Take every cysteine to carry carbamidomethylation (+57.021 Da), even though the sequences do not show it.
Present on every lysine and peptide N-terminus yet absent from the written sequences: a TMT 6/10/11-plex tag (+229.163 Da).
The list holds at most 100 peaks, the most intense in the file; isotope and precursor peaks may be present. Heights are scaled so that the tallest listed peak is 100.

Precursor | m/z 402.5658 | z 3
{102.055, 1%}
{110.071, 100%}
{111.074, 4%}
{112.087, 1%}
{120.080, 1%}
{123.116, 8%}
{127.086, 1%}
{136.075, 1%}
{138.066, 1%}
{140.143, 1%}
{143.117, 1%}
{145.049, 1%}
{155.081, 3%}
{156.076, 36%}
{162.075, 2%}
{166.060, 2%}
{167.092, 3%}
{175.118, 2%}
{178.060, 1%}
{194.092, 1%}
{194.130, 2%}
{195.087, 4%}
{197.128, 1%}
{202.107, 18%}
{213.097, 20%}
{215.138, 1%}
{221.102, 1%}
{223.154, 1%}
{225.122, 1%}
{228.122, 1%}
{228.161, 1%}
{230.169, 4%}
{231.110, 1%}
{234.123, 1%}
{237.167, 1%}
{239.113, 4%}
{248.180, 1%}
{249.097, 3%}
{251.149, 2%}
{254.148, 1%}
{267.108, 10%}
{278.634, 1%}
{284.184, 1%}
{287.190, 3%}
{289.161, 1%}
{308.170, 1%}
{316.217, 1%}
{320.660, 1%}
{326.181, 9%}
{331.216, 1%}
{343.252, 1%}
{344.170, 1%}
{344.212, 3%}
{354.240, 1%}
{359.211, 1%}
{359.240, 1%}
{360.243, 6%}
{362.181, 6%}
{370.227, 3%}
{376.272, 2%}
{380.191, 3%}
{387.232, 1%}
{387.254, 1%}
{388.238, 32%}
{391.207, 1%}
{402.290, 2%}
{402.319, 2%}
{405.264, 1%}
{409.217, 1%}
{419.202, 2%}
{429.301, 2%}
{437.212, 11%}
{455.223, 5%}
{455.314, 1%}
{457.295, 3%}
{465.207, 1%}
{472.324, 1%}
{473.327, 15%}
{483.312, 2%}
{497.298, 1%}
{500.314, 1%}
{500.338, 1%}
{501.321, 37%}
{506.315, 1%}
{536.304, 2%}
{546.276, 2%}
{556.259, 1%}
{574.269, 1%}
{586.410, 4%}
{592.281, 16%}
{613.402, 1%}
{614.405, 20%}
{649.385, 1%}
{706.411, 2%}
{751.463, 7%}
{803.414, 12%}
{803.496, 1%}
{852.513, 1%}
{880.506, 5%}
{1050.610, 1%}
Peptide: GTIIHELGH
Estimated confidence: very low, 35%
Other candidates: GTILHELGH (very low, 30%); GTIIHEIGH (very low, 30%)
Mass alone cannot separate the I and L versions.
Measured neutral mass: 1204.676 Da
Peak labels (first sequence): 102.055 immonium E, 110.071 immonium H, 111.074 immonium H M+1, 138.066 y1-H2O, 156.076 y1, 195.087 y2-H2O, 197.128 TI-H2O internal, 213.097 y2, 215.138 TI internal, 223.154 IH-CO internal, 230.169 tag ion, 239.113 HE-CO internal, 249.097 HE-H2O internal, 251.149 IH internal, 267.108 HE internal, 287.190 b1, 308.170 y3-H2O, 326.181 y3, 360.243 a2, 362.181 IHE-H2O internal, 370.227 b2-H2O, 380.191 IHE internal, 388.238 b2, 437.212 y4-H2O, 455.223 y4, 473.327 a3, 483.312 b3-H2O, 497.298 b7++, 501.321 b3, 574.269 y5-H2O, 586.410 a4, 592.281 y5, 614.405 b4, 751.463 b5, 852.513 a6, 880.506 b6, 1050.610 b8

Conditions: The origin of the sample is Nematostella vectensis. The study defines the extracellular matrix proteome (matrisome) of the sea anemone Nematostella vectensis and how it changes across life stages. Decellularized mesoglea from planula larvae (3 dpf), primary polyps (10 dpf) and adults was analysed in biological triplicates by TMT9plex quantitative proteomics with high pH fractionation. Sample conditions: material: decellularized mesoglea (extracellular matrix). The digesting enzyme was trypsin. Instrument for these spectra: Q Exactive.